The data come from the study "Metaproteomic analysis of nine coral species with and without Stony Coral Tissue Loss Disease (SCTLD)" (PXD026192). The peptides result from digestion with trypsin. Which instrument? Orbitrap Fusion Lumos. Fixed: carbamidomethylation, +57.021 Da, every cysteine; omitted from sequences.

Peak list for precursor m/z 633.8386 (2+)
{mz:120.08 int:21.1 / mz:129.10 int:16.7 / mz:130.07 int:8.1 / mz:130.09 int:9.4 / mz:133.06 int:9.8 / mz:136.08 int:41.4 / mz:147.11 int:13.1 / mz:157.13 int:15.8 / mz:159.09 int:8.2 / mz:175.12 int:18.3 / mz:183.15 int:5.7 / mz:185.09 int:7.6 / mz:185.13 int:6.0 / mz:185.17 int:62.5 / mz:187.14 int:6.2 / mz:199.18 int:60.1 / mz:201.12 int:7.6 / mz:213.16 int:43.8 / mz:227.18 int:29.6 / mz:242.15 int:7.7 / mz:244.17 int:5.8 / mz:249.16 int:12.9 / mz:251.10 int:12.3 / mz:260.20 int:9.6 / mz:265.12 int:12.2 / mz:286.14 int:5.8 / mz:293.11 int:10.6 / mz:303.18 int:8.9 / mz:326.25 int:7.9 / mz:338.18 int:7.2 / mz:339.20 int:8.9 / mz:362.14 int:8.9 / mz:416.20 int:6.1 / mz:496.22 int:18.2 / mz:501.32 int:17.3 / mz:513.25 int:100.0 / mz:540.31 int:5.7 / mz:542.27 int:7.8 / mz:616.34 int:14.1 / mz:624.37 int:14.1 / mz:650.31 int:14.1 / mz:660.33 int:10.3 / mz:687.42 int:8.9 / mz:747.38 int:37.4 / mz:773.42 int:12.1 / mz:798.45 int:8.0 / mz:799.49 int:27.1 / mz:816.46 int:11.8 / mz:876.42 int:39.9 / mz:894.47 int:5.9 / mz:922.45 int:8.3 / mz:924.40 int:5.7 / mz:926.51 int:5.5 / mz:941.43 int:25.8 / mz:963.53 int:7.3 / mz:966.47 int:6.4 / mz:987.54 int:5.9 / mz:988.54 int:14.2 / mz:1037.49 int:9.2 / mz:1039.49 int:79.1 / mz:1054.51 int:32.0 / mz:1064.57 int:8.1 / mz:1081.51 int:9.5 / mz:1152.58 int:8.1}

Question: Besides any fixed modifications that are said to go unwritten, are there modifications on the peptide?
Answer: No, nothing to report.

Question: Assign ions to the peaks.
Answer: 133.06 y1; 416.20 y3; 513.25 y4; 650.31 y5; 941.43 y7; 1054.51 y8; 213.16 b2; 326.25 b3; 496.22 y4-NH3; 924.40 y7-NH3; 1037.49 y8-NH3; 185.17 a2; 542.27 LYQH internal; 136.08 Y immonium; 159.09 W immonium

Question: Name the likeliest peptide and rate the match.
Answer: VLLYQHPPWN
Conf.: 99%
Next best: none found

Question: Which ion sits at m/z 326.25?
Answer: m/z 326.25: b3, the first 3 residues (VLL), charge 1+.

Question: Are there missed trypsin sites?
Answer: None were missed.

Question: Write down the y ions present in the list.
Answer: y1, y3, y4, y5, y7 and y8.

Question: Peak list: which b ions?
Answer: b2 and b3.